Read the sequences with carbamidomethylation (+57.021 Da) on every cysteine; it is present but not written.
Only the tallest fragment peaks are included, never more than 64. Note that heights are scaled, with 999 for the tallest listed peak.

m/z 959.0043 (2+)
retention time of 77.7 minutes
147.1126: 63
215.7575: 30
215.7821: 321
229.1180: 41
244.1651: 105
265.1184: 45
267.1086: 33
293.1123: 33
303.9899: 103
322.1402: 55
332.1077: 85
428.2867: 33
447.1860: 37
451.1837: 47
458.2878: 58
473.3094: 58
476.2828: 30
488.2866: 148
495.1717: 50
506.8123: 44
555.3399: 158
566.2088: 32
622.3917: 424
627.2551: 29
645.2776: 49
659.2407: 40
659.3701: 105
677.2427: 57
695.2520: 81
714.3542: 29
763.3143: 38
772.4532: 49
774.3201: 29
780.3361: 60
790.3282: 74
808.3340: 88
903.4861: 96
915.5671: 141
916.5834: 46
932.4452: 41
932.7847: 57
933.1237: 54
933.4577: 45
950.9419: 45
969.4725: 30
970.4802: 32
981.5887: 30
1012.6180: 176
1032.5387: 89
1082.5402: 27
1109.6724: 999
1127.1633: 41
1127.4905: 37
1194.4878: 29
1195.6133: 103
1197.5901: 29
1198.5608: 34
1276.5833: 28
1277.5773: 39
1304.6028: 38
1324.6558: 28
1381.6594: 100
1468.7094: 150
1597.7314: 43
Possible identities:
- EAYTDDLPPPPVPPPAIK (0.90)
Share of listed intensity explained: 53%
Protein's organism: Bos taurus
Precursor neutral mass: 1915.994 Da
Residues the ladder does not order: E1-D6, P10-V12, P15-I17
Explained peaks: 147.1126: y1; 229.1180: internal DL; 265.1184: internal YT; 332.1077: internal TDD; 428.2867: y4; 447.1860: b4-H2O; 458.2878: y9²⁺; 488.2866: internal PPPPV; 495.1717: internal YTDD; 506.8123: y10²⁺; 555.3399: y11²⁺; 622.3917: y6; 677.2427: b6-H2O; 695.2520: b6; 780.3361: a7; 790.3282: b7-H2O; 808.3340: b7; 915.5671: y9; 1012.6180: y10; 1109.6724: y11
Likely co-fragmented peptide: TGYESGEYEMLGEGLGVK [z=2] - 322.1402: b3; 451.1837: b4; 473.3094: y5; 659.3701: y7; 772.4532: y8; 1032.5387: y10; 1381.6594: y13; 1597.7314: y15

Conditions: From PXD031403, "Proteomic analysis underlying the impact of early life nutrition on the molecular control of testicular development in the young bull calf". The sample under study is from Bos taurus. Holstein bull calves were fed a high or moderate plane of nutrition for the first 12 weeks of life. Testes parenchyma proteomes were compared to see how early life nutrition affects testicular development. Recorded for this sample: material: testes parenchyma. Proteolysis was carried out with trypsin. The spectra come from Q Exactive, and fragmentation was by HCD.